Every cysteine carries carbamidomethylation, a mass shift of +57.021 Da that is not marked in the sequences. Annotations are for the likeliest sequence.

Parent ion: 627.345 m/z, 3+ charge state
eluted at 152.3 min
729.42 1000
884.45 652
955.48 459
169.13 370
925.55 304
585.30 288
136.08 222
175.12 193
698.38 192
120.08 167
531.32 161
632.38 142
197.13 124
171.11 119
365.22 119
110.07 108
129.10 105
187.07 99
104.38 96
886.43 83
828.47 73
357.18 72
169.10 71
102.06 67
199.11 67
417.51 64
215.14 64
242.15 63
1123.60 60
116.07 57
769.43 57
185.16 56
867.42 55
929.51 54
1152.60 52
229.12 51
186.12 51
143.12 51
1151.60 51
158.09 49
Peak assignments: 175.12 y1 | 531.32 y5 | 632.38 y6 | 729.42 y7 | 365.22 y7²⁺ | 925.55 y9 | 585.30 b5 | 698.38 b6 | 769.43 b7 | 884.45 b8 | 955.48 b9 | 1151.60 b11 | 158.09 y1-NH3 | 867.42 b8-NH3 | 143.12 internal-AV-CO | 169.10 internal-AP | 169.13 internal-PV-CO | 171.11 internal-AV | 187.07 internal-AD | 197.13 internal-PV | 199.11 internal-PT | 229.12 internal-DL | 357.18 internal-PTSA | 102.06 imm E | 1152.60 b11 iso1
Assignment: RLAEDLADAPVPTSAVVR (very high, 99%)
Calculated mass: 1879.0163 Da; Protein match: Universal stress family protein (L490_4361, A0ABR4RLR1); Precursor neutral mass: 1879.013 Da; Residues whose order the peaks leave open: R1-D5, P10-V11, S14-V17

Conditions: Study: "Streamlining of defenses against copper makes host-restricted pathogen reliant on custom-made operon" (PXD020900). The sample was prepared from Bordetella bronchiseptica. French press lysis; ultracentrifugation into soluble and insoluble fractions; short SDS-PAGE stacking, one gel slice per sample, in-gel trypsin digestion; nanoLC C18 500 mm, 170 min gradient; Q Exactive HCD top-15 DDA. Sample conditions: material: cells; medium: Stainer-Scholte medium. Digestion enzyme: trypsin. Source instrument: Q Exactive.